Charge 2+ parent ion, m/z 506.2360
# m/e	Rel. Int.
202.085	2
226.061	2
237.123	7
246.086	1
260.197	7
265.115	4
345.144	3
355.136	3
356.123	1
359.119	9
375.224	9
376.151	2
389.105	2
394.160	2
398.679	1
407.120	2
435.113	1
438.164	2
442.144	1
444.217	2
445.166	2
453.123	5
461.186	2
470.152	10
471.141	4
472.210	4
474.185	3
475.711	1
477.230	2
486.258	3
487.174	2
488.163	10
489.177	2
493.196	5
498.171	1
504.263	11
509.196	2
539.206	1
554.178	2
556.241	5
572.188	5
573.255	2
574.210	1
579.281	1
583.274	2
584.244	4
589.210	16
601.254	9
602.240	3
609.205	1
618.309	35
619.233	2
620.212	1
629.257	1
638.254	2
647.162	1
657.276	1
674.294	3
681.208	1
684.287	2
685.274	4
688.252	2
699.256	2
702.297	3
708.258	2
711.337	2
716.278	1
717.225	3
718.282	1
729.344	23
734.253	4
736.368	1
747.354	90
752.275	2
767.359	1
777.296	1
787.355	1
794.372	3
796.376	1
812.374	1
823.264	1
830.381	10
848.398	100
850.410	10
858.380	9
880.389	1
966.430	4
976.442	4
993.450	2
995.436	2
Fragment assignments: {"260.197": "y2", "375.224": "y3", "504.263": "y4", "618.309": "y5", "747.354": "y6", "848.398": "y7", "265.115": "b2", "394.160": "b3", "752.275": "b6", "486.258": "y4-H2O", "729.344": "y6-H2O", "830.381": "y7-H2O", "376.151": "b3-H2O", "619.233": "b5-H2O", "620.212": "b5-NH3", "237.123": "a2", "359.119": "int. NED", "474.185": "int. TENE", "488.163": "int. ENED"}
Peptide call: YTENEDIK
How sure: 99%
Mods: none; Elemental formula: C43H66N10O18; Theoretical neutral mass: 1010.4557 Da; Mass error: +1.8 ppm; Matched intensity: 63%; Bond coverage: 6 of 7; Protein: YaiO beta-barrel domain-containing protein (Fjoh_3923, A5FCY8); Precursor neutral mass: 1010.457 Da; Order not fixed by the main ion series: I7-K8

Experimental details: Organism: Flavobacterium johnsoniae. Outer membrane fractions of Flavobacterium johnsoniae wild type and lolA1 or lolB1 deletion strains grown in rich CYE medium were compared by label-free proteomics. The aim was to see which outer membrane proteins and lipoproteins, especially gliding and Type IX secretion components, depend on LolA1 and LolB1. Enzyme used for proteolysis: trypsin. Spectra from timsTOF Pro.